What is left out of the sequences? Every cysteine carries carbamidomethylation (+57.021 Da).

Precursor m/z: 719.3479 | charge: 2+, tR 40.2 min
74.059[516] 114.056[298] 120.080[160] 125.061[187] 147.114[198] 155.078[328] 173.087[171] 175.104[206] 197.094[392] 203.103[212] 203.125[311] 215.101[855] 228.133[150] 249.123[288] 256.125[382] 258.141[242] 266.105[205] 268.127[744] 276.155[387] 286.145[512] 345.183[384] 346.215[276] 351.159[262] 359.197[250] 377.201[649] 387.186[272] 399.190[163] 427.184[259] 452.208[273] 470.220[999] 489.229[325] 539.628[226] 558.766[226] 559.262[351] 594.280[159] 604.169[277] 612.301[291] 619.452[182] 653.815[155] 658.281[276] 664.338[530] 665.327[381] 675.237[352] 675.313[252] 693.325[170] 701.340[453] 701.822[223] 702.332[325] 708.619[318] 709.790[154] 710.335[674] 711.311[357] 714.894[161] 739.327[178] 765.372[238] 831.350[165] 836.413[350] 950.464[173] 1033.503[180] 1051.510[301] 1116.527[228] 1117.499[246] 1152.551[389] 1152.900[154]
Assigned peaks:
147.11  y1
276.16  y2
377.20  y3
664.34  y6
765.37  y7
836.41  y8
950.46  y9
1051.51  y10
1152.55  y11
612.30  y12++
114.06  b1
215.10  b2
286.15  b3
387.19  b4
359.20  y3-H2O
1033.50  y10-H2O
653.82  y13-H2O++
197.09  b2-H2O
268.13  b3-H2O
470.22  b5-H2O
258.14  a3
710.34  prec-H2O++
203.10  int TT
74.06  T immonium
Suggested sequence: [Acetyl]-ATATTNATGMVTEK
ID confidence: 99%
Chemical formula: C58H100N16O24S
Error: -0.3 ppm
Bond coverage: 11 of 13
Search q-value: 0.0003
Source protein: Single-stranded DNA binding protein Ssb-like OB fold domain-containing protein (L484_001332, W9RPM9)
Position in protein: 2-15
Neutral mass: 1436.681 Da
Order not fixed by the main ion series: G9-V11

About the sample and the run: Derived from Morus alba. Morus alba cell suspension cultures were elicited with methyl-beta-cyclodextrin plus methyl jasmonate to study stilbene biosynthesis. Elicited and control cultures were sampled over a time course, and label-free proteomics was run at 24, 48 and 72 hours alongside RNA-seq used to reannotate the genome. Lyophilized cells washed, phenol protein extraction, methanol/ammonium acetate precipitation, trypsin digestion, C18 cleanup; Agilent 1290 UHPLC with AdvanceBio Peptide mapping column, 3-40% ACN gradient, 6550 iFunnel Q-TOF, Auto MS/MS top 20, label-free. Sample details: material: suspension culture cells; extract: total protein, phenol extraction, tryptic digest. Digest: trypsin. Fragmentation was carried out by CID, with 6550 iFunnel Q-TOF LC/MS as the instrument.